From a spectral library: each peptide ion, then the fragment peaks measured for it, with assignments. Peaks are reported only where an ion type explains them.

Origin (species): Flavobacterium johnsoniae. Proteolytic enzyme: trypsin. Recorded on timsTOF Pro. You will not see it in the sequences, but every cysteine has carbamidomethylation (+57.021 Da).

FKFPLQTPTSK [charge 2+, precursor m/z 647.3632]
1) [276.168,10] (b2+)
2) [405.230,10] (b3-H2O+)
3) [423.236,27] (b3+)
4) [432.244,21] (y4+)
5) [436.247,12] (y8++)
6) [509.782,11] (y9++)
7) [533.295,13] (y5+)
8) [573.824,22] (y10++)
9) [661.340,9] (y6+)
10) [774.433,7] (y7+)
11) [871.486,92] (y8+)
12) [1018.553,63] (y9+)
13) [1293.720,100] (p+)
Certainty: high

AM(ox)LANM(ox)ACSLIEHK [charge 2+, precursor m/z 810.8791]
1) [267.143,1] (y2-NH3+)
2) [284.174,2] (y2+)
3) [332.167,7] (b3+)
4) [403.204,2] (b4+)
5) [413.216,4] (y3+)
6) [508.289,1] (y4-H2O+)
7) [517.245,1] (b5+)
8) [526.302,3] (y4+)
9) [609.792,1] (y10++)
10) [639.389,2] (y5+)
11) [701.848,2] (y12++)
12) [726.410,2] (y6+)
13) [735.316,3] (b7+)
14) [737.825,2] (b13++)
15) [801.870,3] (p-H2O++)
16) [886.442,6] (y7+)
17) [957.486,5] (y8+)
18) [1208.528,2] (b11+)
19) [1218.557,5] (y10+)
20) [1289.591,5] (y11+)
21) [1620.756,100] (p+)
Certainty: high

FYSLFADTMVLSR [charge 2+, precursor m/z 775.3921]
1) [283.143,19] (a2+)
2) [311.137,20] (b2+)
3) [375.235,29] (y3+)
4) [380.158,46] (b3-H2O+)
5) [398.171,35] (b3+)
6) [474.304,11] (y4+)
7) [483.262,13] (a4+)
8) [493.247,5] (b4-H2O+)
9) [511.252,5] (b4+)
10) [605.348,10] (y5+)
11) [620.313,6] (y11++)
12) [640.304,16] (b5-H2O+)
13) [706.389,22] (y6+)
14) [821.424,72] (y7+)
15) [892.455,84] (y8+)
16) [1039.520,100] (y9+)
17) [1152.608,23] (y10+)
18) [1239.656,23] (y11+)
Certainty: high